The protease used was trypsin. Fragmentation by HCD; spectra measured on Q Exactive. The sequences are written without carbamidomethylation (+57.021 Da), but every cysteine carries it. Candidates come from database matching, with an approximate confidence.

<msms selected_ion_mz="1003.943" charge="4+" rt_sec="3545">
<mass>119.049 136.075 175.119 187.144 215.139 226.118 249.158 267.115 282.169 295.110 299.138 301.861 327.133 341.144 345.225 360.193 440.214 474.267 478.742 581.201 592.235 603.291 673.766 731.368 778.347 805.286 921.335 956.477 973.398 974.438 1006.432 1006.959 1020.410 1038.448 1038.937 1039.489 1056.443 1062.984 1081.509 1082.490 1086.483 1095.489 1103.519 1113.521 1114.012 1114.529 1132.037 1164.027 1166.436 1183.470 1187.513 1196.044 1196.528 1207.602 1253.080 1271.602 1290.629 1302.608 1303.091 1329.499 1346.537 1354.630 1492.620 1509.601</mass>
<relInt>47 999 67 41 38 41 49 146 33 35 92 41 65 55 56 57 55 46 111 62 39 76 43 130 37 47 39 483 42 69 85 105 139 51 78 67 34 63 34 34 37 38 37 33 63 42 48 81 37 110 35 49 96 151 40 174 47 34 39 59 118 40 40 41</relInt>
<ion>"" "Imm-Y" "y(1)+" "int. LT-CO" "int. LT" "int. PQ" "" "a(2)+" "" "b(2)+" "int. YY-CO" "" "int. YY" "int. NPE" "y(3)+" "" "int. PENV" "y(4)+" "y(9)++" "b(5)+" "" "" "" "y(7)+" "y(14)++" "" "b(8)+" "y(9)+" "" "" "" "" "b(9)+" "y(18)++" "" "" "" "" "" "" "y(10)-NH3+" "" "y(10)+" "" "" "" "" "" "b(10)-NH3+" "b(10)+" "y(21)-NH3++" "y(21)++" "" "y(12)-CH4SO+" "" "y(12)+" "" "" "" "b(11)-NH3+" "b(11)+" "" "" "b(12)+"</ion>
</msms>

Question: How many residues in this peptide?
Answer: Residues: 34.

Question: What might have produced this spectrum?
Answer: MYGDNPENVYYYLTTLNENYHM(ox)PAM(ox)PQGAEEGIR - 0.99

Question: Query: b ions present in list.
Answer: b2, b5, b8, b9, b10, b11 and b12.